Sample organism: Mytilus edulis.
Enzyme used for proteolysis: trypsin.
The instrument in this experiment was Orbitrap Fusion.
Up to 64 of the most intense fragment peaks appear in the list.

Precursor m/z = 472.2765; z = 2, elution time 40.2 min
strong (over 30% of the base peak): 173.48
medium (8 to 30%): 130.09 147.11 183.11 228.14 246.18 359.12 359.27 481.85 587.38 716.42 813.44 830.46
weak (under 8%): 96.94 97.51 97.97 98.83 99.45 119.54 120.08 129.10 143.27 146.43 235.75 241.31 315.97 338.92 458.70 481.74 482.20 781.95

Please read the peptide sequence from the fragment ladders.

The neutral mass calculated from the precursor m/z 472.2765 and charge 2+ is 942.538 Da.

y series read C-terminus first; origin at water plus a proton (19.018):
y1 147.11: +128.09 = K
y2 246.18: +99.07 = V
y3 359.27: +113.09 = L/I
y5 587.38: +228.11 = maybe D + L/I, or E + V, or M + P; order not shown
y6 716.42: +129.04 = E
y7 830.46: +114.04 = N
MH+ exceeds the last y ion by 113.09, corresponding to L/I

Result: LNE(228.11 Da)LVK, incomplete where a mass is shown. Each L may be isoleucine.

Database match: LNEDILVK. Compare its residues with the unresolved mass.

The gap of 228.11 is DI, calculated 228.111.
Calculated mass 942.539 Da; observed 942.538 Da.

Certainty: very strong
Assignments:
| m/z | ion |
|---|---|
| 228.14 | b(2) |
| 830.46 | y(7) |
| 716.42 | y(6) |
| 147.11 | y(1) |
| 587.38 | y(5) |
| 813.44 | y(7)-17 |
| 359.27 | y(3) |
| 246.18 | y(2) |
| 359.12 | internal NED |
| 130.09 | y(1)-17 |
| 129.10 | y(1)-18 |